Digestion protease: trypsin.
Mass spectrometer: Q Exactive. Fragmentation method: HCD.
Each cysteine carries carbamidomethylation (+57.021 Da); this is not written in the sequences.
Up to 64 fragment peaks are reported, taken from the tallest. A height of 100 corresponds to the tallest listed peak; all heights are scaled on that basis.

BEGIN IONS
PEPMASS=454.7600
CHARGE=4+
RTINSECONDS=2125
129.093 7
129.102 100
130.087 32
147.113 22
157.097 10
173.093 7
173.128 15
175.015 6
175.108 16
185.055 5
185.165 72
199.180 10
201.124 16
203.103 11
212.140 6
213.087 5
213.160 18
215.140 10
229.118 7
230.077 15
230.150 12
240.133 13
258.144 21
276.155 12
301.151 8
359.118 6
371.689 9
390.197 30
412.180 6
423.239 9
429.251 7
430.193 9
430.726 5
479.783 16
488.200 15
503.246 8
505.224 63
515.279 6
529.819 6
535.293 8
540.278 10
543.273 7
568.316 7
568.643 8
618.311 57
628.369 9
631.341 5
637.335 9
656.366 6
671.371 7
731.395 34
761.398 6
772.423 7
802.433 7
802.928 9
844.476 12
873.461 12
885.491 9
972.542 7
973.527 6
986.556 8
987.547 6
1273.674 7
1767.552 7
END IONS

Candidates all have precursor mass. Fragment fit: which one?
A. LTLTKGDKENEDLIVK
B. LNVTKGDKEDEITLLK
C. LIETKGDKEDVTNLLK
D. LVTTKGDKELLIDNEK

The peptide is LVTTKGDKELLIDNEK (D). Matching b and y ions: 5 for A, 2 for B, 3 for C and 15 for D.

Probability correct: 0.99
Peak identities: 129.10 = y_1-H2O, 130.09 = y_1-NH3, 147.11 = y_1, 173.13 = VT-CO internal, 175.11 = TT-CO internal, 185.17 = a_2, 201.12 = VT internal, 203.10 = TT internal, 212.14 = TK-H2O internal, 213.16 = b_2, 229.12 = ID internal, 230.08 = DN internal, 230.15 = TK internal, 258.14 = y_2-H2O, 276.16 = y_2, 301.15 = y_5-NH3^2, 359.12 = DNE internal, 390.20 = y_3, 430.19 = GDKE internal, 488.20 = y_4-NH3, 505.22 = y_4, 535.29 = y_14^3, 568.32 = y_15^3, 618.31 = y_5, 637.34 = y_11^2, 731.40 = y_6, 802.43 = y_14^2, 802.93 = y_14^2 13C, 844.48 = y_7, 972.54 = b_9, 973.53 = y_8, 1273.67 = y_11